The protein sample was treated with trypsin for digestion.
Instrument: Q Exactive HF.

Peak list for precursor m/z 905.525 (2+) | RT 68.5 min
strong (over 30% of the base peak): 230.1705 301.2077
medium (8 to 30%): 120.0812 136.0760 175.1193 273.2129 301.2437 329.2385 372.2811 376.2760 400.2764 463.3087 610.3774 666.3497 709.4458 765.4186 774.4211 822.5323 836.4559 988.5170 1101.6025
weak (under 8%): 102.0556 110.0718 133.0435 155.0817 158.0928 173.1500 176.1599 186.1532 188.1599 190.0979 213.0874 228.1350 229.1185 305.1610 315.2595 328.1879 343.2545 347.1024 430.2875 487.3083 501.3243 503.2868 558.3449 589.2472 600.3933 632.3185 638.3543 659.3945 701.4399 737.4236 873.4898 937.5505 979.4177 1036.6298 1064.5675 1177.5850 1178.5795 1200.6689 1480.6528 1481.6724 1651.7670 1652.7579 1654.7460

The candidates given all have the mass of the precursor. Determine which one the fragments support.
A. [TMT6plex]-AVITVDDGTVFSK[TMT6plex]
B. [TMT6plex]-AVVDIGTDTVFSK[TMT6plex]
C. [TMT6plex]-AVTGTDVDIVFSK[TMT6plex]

[TMT6plex]-AVTGTDVDIVFSK[TMT6plex], listed as C. b and y ions matched to peaks: 8 for A, 8 for B and 17 for C.

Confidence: high, 99%
Peak identities:
  120.0812 imm. F
  229.1185 internal DI
  230.1705 tag ion
  273.2129 a1
  301.2077 b1
  328.1879 internal VDI
  372.2811 a2
  376.2760 y1
  400.2764 b2
  463.3087 y2
  501.3243 b3
  558.3449 b4
  610.3774 y3
  659.3945 b5
  709.4458 y4
  774.4211 b6
  822.5323 y5
  873.4898 b7
  937.5505 y6
  988.5170 b8
  1036.6298 y7
  1101.6025 b9
  1200.6689 b10
Probably co-isolated: [TMT6plex]-VTGLTEGC[Carbamidomethyl]EYFFR (2+), giving y1 175.1193, b2 430.2875, b3 487.3083, b4 600.3933, y4 632.3185, b5 701.4399